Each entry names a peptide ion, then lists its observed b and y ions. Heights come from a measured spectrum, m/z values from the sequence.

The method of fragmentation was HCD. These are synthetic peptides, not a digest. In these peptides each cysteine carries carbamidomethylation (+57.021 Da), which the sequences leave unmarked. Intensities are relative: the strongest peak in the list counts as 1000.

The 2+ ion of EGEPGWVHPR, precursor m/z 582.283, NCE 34
175.119:207 "y1"
187.071:218 "b2"
272.172:666 "y2"
316.114:41 "b3"
347.693:57 "y5²⁺"
376.204:113 "y6²⁺"
409.231:533 "y3"
424.730:768 "y7²⁺"
470.188:12 "b5"
508.299:474 "y4"
656.267:9 "b6"
694.378:280 "y5"
751.400:656 "y6"
848.453:1000 "y7"
892.395:10 "b8"
977.495:12 "y8"
1034.517:43 "y9"

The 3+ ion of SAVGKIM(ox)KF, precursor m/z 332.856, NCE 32
159.076:615 "b2"
166.086:484 "y1"
294.181:1000 "y2"
341.701:132 "y5²⁺"
370.212:444 "y6²⁺"
419.746:127 "y7²⁺"
441.217:519 "y3"
554.301:392 "y4"
682.396:73 "y5"
703.381:17 "b7"
739.417:492 "y6"
838.486:21 "y7"

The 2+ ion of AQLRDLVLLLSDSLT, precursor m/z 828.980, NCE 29
120.066:36 "y1"
233.150:248 "y2"
435.209:97 "y4"
455.279:138 "b8²⁺"
511.821:285 "b9²⁺"
522.241:486 "y5"
568.364:118 "b10²⁺"
635.325:210 "y6"
697.399:91 "b6"
796.468:386 "b7"
909.552:591 "b8"
1022.636:1000 "b9"
1135.720:819 "b10"
1222.752:190 "b11"
1337.779:107 "b12"
1424.811:203 "b13"

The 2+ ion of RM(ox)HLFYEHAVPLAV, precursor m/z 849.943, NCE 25
302.207:25 "y3"
399.260:882 "y4"
498.329:58 "y5"
554.287:31 "b4"
565.764:161 "b8²⁺"
601.282:502 "b9²⁺"
650.816:1000 "b10²⁺"
699.343:58 "b11²⁺"
706.425:35 "y7"
755.885:286 "b12²⁺"
791.403:300 "b13²⁺"
993.461:58 "b7"
1130.520:33 "b8"
1201.557:54 "b9"
1300.625:616 "b10"

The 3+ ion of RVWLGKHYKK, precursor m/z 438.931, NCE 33
147.113:1000 "y1"
275.208:194 "y2"
288.169:298 "y4²⁺"
438.271:422 "y3"
439.261:282 "b7²⁺"
442.256:552 "b3"
520.793:371 "b8²⁺"
555.340:300 "b4"
575.330:281 "y4"
584.841:404 "b9²⁺"
612.362:510 "b5"
740.457:861 "b6"
760.446:243 "y6"

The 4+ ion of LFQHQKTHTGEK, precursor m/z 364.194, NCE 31
147.113:815 "y1"
286.145:242 "y5²⁺"
333.177:363 "y3"
336.669:131 "y6²⁺"
355.853:146 "y9³⁺"
434.225:679 "y4"
447.562:343 "y11³⁺"
464.746:79 "y8²⁺"
533.275:1000 "y9²⁺"
571.283:432 "y5"
654.328:180 "b11²⁺"
654.336:180 "b5"
672.331:333 "y6"
800.426:231 "y7"
928.485:131 "y8"